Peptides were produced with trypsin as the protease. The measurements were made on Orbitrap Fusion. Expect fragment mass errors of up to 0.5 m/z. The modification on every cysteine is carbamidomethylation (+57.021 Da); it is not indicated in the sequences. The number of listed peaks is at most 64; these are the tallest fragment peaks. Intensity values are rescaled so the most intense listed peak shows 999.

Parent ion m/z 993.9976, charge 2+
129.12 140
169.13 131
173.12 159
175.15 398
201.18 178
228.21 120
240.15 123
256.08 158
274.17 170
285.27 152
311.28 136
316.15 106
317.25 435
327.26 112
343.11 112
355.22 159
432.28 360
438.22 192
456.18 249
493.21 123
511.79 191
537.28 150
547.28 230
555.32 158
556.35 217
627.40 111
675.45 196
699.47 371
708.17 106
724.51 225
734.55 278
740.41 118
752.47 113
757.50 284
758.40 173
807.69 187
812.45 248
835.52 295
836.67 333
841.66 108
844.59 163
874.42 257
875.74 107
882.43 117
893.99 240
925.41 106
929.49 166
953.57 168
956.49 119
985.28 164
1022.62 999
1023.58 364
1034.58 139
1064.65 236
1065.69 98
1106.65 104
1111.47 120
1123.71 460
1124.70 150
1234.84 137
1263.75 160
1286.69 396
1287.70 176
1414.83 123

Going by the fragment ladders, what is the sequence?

The precursor appears at m/z 993.9976 with charge 2+; its neutral mass is 1985.981 Da.

For the y series, read from the C-terminus and start from water plus a proton (19.018):
y1 175.15: +156.13 = R
y3 317.25: +142.10 = maybe A + A
y4 432.28: +115.03 = D
y5 547.28: +115.00 = D
y6 675.45: +128.17 = K/Q
y7 812.45: +137.00 = H
y8 925.41: +112.96 = L/I
y9 1022.62: +97.21 = P
y10 1123.71: +101.09 = T
y11 1286.69: +162.98 = Y
y12 1414.83: +128.14 = K/Q
Mass difference, last y ion to MH+: 572.16 = unidentified residues

b ions read from the N-terminal end; the starting point is a proton (1.007):
b2 201.18: +200.17 = maybe A + E, or L/I + S, or T + V; order not shown
b3 316.15: +114.97 = D

b 316.15 plus y 1414.83 differs from the neutral mass plus two protons by 257.02 = maybe A + W, or C(+57.02) + P, or E + K/Q, or R + T; order not shown

These steps get as far as [gap 200.17]D[gap 257.02](K/Q)YTPLH(K/Q)DD[gap 142.10]R, leaving the gaps open. Mass does not tell L from I, so L stands for either.

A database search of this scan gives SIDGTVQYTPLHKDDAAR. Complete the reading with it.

- SI: calculated 200.116, observed 200.17
- GTV: calculated 257.138, observed 257.02
- AA: calculated 142.074, observed 142.10
Total: 1985.981 Da calculated, 1985.981 Da from the precursor.

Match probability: 99%
Ion assignments: 173.12 (a2), 175.15 (y1), 201.18 (b2), 228.21 (y2-H2O), 316.15 (b3), 317.25 (y3), 355.22 (b4-H2O), 432.28 (y4), 456.18 (b5-H2O), 511.79 (y9(2+)), 547.28 (y5), 555.32 (b6-H2O), 675.45 (y6), 708.17 (y12(2+)), 757.50 (y13(2+)), 812.45 (y7), 836.67 (y15(2+)), 893.99 (y16(2+)), 925.41 (y8), 985.28 (parent-H2O(2+)), 1022.62 (y9), 1023.58 (y9 isotope), 1034.58 (a10), 1106.65 (y10-NH3), 1123.71 (y10), 1124.70 (y10 isotope), 1286.69 (y11), 1287.70 (y11 isotope), 1414.83 (y12)